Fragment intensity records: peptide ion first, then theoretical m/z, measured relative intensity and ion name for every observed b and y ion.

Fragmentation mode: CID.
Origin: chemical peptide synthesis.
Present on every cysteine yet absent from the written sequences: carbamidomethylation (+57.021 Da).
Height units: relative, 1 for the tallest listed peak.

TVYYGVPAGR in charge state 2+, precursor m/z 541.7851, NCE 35
882.4468 ... 1.000 "y8+"
400.2303 ... 0.930 "y4+"
441.7271 ... 0.900 "y8++"
556.3202 ... 0.670 "y6+"
683.3399 ... 0.470 "b6+"
719.3835 ... 0.430 "y7+"
527.2500 ... 0.280 "b4+"
201.1234 ... 0.270 "b2+"
364.1867 ... 0.260 "b3+"
499.2987 ... 0.240 "y5+"
175.1190 ... 0.160 "y1+"
908.4512 ... 0.100 "b9+"
584.2715 ... 0.070 "b5+"
303.1775 ... 0.030 "y3+"
491.2613 ... 0.020 "y9++"
780.3926 ... 0.020 "b7+"
232.1404 ... 0.010 "y2+"
851.4298 ... 0.010 "b8+"

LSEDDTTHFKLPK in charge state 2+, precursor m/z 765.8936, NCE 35
1287.6216 ... 1.000 "b11+"
1174.5375 ... 0.720 "b10+"
709.3515 ... 0.640 "y12++"
665.8355 ... 0.600 "y11++"
1086.5942 ... 0.600 "y9+"
244.1656 ... 0.560 "y2+"
971.5673 ... 0.560 "y8+"
601.3142 ... 0.520 "y10++"
357.2496 ... 0.480 "y3+"
632.4130 ... 0.480 "y5+"
1046.4425 ... 0.400 "b9+"
899.3741 ... 0.360 "b8+"
543.8007 ... 0.320 "y9++"
692.8408 ... 0.320 "b12++"
870.5196 ... 0.320 "y7+"
485.3446 ... 0.240 "y4+"
560.2198 ... 0.240 "b5+"
644.3144 ... 0.240 "b11++"
445.1929 ... 0.200 "b4+"
486.2873 ... 0.160 "y8++"
1201.6212 ... 0.160 "y10+"
587.7724 ... 0.120 "b10++"
661.2675 ... 0.120 "b6+"
1330.6637 ... 0.120 "y11+"
523.7249 ... 0.080 "b9++"
385.2396 ... 0.040 "y6++"
435.7634 ... 0.040 "y7++"

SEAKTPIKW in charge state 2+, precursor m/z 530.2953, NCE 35
428.2504 ... 1.000 "b8++"
422.2580 ... 0.630 "y7++"
727.3985 ... 0.550 "b7+"
855.4935 ... 0.410 "b8+"
843.5087 ... 0.320 "y7+"
644.3766 ... 0.300 "y5+"
217.0819 ... 0.240 "b2+"
205.0972 ... 0.220 "y1+"
333.1921 ... 0.220 "y2+"
517.2617 ... 0.210 "b5+"
543.3289 ... 0.190 "y4+"
772.4716 ... 0.120 "y6+"
416.2140 ... 0.110 "b4+"
288.1190 ... 0.070 "b3+"
486.7793 ... 0.030 "y8++"
386.7394 ... 0.020 "y6++"
446.2762 ... 0.020 "y3+"
614.3144 ... 0.010 "b6+"

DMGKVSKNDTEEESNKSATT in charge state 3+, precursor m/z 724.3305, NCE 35
975.9391 ... 1.000 "b18++"
1026.4629 ... 0.630 "b19++"
713.3024 ... 0.470 "y13++"
870.4001 ... 0.470 "y16++"
962.9584 ... 0.310 "y18++"
708.3522 ... 0.280 "y7+"
667.7983 ... 0.270 "b12++"
832.8571 ... 0.240 "b15++"
621.3203 ... 0.220 "y6+"
966.4374 ... 0.210 "y9+"
820.8659 ... 0.200 "y15++"
488.2318 ... 0.170 "b9++"
603.2770 ... 0.150 "b11++"
531.2595 ... 0.140 "b5+"
837.3948 ... 0.130 "y8+"
618.2916 ... 0.110 "b6+"
896.9045 ... 0.110 "b16++"
940.4205 ... 0.110 "b17++"
775.8356 ... 0.100 "b14++"
732.3196 ... 0.090 "b13++"
507.2773 ... 0.070 "y5+"
432.1911 ... 0.060 "b4+"
777.3499 ... 0.060 "y14++"
1095.4800 ... 0.060 "y10+"
1196.5277 ... 0.060 "y11+"
746.3865 ... 0.050 "b7+"
934.4476 ... 0.050 "y17++"
538.7557 ... 0.040 "b10++"
656.2809 ... 0.040 "y12++"
221.1132 ... 0.030 "y2+"
247.0747 ... 0.030 "b2+"
430.7184 ... 0.030 "b8++"
598.7675 ... 0.030 "y11++"
1205.5466 ... 0.030 "b11+"
304.0962 ... 0.020 "b3+"
860.4294 ... 0.020 "b8+"
1076.5040 ... 0.020 "b10+"
1334.5892 ... 0.020 "b12+"
379.1823 ... 0.010 "y4+"
548.2437 ... 0.010 "y10++"
1028.4786 ... 0.010 "y19++"

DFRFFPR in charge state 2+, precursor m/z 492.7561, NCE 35
435.2427 ... 1.000 "y6++"
566.3085 ... 0.020 "y4+"
713.3406 ... 0.020 "b5+"
361.7085 ... 0.010 "y5++"
419.2037 ... 0.010 "b3+"

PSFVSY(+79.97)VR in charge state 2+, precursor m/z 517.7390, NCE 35
604.2491 ... 1.000 "y4+"
703.3174 ... 0.770 "y5+"
850.3859 ... 0.610 "y6+"
937.4179 ... 0.310 "y7+"
332.1605 ... 0.280 "b3+"
431.2289 ... 0.230 "b4+"
185.0921 ... 0.150 "b2+"
175.1190 ... 0.080 "y1+"
860.3590 ... 0.080 "b7+"
274.1874 ... 0.060 "y2+"
425.6966 ... 0.060 "y6++"
761.2906 ... 0.050 "b6+"
469.2126 ... 0.030 "y7++"
302.6282 ... 0.010 "y4++"

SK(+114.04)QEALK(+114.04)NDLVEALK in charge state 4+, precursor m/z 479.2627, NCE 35
443.2575 ... 1.000 "y11+++"
678.3493 ... 0.970 "b10++"
559.3450 ... 0.780 "y5+"
460.2766 ... 0.720 "y4+"
452.5686 ... 0.410 "b10+++"
621.8073 ... 0.320 "b9++"
572.3220 ... 0.190 "y9++"
628.8641 ... 0.180 "y10++"
280.1761 ... 0.140 "y5++"
386.2034 ... 0.130 "b6++"
330.1772 ... 0.120 "b2+"
664.3826 ... 0.100 "y11++"
451.2531 ... 0.090 "y8++"
528.6057 ... 0.080 "b12+++"
727.8835 ... 0.080 "b11++"
331.2340 ... 0.070 "y3+"
414.8740 ... 0.070 "b9+++"
458.2358 ... 0.070 "b3+"
507.2724 ... 0.070 "b7++"
587.2784 ... 0.070 "b4+"
658.3155 ... 0.060 "b5+"
728.9039 ... 0.050 "y12++"
552.2847 ... 0.040 "b13+++"
230.6419 ... 0.030 "y4++"
294.1428 ... 0.030 "b4++"
336.7182 ... 0.030 "y6++"
485.5914 ... 0.030 "b11+++"
564.2938 ... 0.030 "b8++"
672.4291 ... 0.030 "y6+"
147.1128 ... 0.020 "y1+"
229.6215 ... 0.020 "b3++"
394.2316 ... 0.020 "y7++"
609.6705 ... 0.020 "y14+++"
771.3995 ... 0.020 "b6+"
260.1969 ... 0.010 "y2+"
376.5316 ... 0.010 "b8+++"
419.5785 ... 0.010 "y10+++"
589.9794 ... 0.010 "b14+++"
787.4560 ... 0.010 "y7+"
792.4048 ... 0.010 "b12++"
827.9234 ... 0.010 "b13++"

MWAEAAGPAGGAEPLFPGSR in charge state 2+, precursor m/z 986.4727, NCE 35
1556.7202 ... 1.000 "b16+"
773.4304 ... 0.800 "y7+"
1312.6644 ... 0.660 "y14+"
416.2252 ... 0.590 "y4+"
1199.5150 ... 0.580 "b13+"
1255.6429 ... 0.490 "y13+"
1383.7015 ... 0.250 "y15+"
1087.5531 ... 0.230 "y11+"
902.4730 ... 0.180 "y8+"
563.2936 ... 0.170 "y5+"
1409.6519 ... 0.170 "b15+"
717.3025 ... 0.130 "b7+"
1030.5316 ... 0.130 "y10+"
660.2810 ... 0.120 "b6+"
885.3923 ... 0.120 "b9+"
1070.4724 ... 0.120 "b12+"
1454.7386 ... 0.120 "y16+"
942.4138 ... 0.080 "b10+"
827.9128 ... 0.070 "y18++"
973.5101 ... 0.060 "y9+"
589.2439 ... 0.040 "b5+"
628.3251 ... 0.030 "y13++"
792.3943 ... 0.030 "y17++"
999.4353 ... 0.030 "b11+"
1583.7812 ... 0.030 "y17+"
389.1642 ... 0.020 "b3+"
518.2068 ... 0.020 "b4+"
656.8359 ... 0.020 "y14++"
692.3544 ... 0.020 "y15++"
727.8730 ... 0.020 "y16++"
1158.5902 ... 0.020 "y12+"
1653.7729 ... 0.020 "b17+"
1654.8184 ... 0.020 "y18+"
1797.8265 ... 0.020 "b19+"
318.1271 ... 0.010 "b2+"
544.2802 ... 0.010 "y11++"
676.3777 ... 0.010 "y6+"
920.9525 ... 0.010 "y19++"